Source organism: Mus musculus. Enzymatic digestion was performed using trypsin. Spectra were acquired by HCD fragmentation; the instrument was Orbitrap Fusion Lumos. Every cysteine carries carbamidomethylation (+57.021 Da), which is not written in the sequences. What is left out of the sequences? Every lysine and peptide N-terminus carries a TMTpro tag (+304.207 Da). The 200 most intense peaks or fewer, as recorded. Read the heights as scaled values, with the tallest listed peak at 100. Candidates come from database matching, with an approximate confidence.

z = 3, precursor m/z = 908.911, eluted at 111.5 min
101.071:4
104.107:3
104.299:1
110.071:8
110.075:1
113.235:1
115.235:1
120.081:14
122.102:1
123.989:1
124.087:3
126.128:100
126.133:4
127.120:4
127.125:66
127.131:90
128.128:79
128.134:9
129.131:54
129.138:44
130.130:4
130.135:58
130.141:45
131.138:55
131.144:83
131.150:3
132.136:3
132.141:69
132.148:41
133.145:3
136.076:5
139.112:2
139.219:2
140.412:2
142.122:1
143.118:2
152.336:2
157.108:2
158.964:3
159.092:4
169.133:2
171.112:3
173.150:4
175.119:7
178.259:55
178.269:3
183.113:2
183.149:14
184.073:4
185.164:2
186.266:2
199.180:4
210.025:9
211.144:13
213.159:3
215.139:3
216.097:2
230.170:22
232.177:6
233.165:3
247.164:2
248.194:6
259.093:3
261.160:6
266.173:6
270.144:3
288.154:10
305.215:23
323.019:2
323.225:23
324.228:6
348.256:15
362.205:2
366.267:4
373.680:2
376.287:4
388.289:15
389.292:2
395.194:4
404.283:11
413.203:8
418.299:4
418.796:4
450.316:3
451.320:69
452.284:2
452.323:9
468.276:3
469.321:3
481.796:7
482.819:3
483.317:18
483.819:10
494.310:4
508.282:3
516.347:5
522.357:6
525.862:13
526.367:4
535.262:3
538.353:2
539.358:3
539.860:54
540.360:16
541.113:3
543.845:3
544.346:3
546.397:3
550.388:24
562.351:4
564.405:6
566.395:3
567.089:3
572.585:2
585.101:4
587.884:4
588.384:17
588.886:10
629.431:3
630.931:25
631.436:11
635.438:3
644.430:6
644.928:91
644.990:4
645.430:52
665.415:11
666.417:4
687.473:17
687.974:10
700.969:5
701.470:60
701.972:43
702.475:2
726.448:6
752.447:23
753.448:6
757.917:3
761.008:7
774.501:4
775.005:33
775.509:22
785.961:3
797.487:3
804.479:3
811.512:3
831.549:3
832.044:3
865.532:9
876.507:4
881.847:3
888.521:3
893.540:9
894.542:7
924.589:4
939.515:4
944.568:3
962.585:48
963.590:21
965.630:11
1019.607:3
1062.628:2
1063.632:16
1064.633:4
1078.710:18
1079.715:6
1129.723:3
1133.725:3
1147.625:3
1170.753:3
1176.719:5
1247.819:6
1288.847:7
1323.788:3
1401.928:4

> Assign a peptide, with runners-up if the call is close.
1. VKELPLIFITPLSDVK [near certain, 99%]

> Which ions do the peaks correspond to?
120.081: immonium F; 126.128: reporter ion; 126.133: reporter ion; 127.120: reporter ion; 127.125: reporter ion; 127.131: reporter ion; 128.128: reporter ion; 128.134: reporter ion; 129.131: reporter ion; 129.138: reporter ion; 130.130: reporter ion; 130.135: reporter ion; 130.141: reporter ion; 131.138: reporter ion; 131.144: reporter ion; 131.150: reporter ion; 132.136: reporter ion; 132.141: reporter ion; 132.148: reporter ion; 133.145: reporter ion; 183.149: internal-LP-CO; 211.144: internal-LP; 215.139: internal-IT; 233.165: internal-IF-CO; 261.160: internal-IF; 305.215: whole tag; 324.228: internal-LPL; 362.205: internal-FIT; 376.287: a1; 404.283: b1; 413.203: internal-PLSD; 418.796: b2²⁺; 451.320: y1; 452.323: y1 iso1; 481.796: y6²⁺; 483.317: b3²⁺; 483.819: b3²⁺ iso1; 539.860: b4²⁺; 540.360: b4²⁺ iso1; 550.388: y2; 562.351: internal-KE; 588.384: b5²⁺; 588.886: b5²⁺ iso1; 644.928: b6²⁺; 645.430: b6²⁺ iso1; 665.415: y3; 666.417: y3 iso1; 701.470: b7²⁺; 701.972: b7²⁺ iso1; 702.475: b7²⁺ iso2; 752.447: y4; 753.448: y4 iso1; 775.005: b8²⁺; 775.509: b8²⁺ iso1; 831.549: b9²⁺; 832.044: b9²⁺ iso1; 865.532: y5; 944.568: y6-H2O; 962.585: y6; 963.590: y6 iso1; 965.630: b3; 1063.632: y7; 1064.633: y7 iso1; 1078.710: b4; 1079.715: b4 iso1; 1176.719: y8; 1288.847: b6; 1323.788: y9; 1401.928: b7

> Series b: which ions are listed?
b1, b2, b3, b4, b5, b6, b7, b8 and b9.